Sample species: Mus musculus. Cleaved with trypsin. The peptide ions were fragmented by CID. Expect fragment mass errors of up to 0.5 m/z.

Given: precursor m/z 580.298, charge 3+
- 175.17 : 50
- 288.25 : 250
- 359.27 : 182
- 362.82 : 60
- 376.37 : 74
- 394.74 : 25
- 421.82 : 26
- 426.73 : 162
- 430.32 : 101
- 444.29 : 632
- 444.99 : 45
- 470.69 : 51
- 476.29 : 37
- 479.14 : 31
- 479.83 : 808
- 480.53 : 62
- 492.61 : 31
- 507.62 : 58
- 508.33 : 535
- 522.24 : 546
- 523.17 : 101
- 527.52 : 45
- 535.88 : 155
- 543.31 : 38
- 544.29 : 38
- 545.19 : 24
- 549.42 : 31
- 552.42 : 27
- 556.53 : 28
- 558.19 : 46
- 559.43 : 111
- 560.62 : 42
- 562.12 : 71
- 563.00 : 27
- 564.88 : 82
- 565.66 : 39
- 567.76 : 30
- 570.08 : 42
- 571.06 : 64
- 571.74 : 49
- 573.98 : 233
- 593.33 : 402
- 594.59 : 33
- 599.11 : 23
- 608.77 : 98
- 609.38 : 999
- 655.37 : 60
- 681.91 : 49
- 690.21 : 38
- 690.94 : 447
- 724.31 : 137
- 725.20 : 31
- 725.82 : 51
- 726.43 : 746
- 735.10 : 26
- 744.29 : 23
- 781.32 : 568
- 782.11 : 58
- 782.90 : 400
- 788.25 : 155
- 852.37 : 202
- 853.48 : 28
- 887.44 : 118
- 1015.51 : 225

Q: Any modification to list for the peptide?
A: Affirmative: a TMT 6/10/11-plex tag on the N-terminus.

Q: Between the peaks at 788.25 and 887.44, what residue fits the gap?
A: The observed gap, 99.19, agrees with the residue mass of valine (V), 99.07.

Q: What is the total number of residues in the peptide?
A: A total of 14 residues.

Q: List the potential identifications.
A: (tmt)-GWAEDVAGMAYALR
Est. probability: 0.99

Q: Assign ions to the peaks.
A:
mz,ion
609.38,b10(2+)
479.83,b7(2+)
726.43,b12(2+)
444.29,b6(2+)
781.32,y7
522.24,y4
508.33,b8(2+)
690.94,b11(2+)
593.33,y5
782.90,b13(2+)
288.25,y2
573.98,b9(2+)
1015.51,b8
852.37,y8
359.27,y3
426.73,y8(2+)
788.25,b5
724.31,y6
887.44,b6
523.17,y4+i
564.88,b9-H2O(2+)
655.37,b4-H2O
175.17,y1
476.29,y9(2+)
725.20,y6+i
853.48,y8+i

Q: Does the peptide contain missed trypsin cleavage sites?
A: None were missed.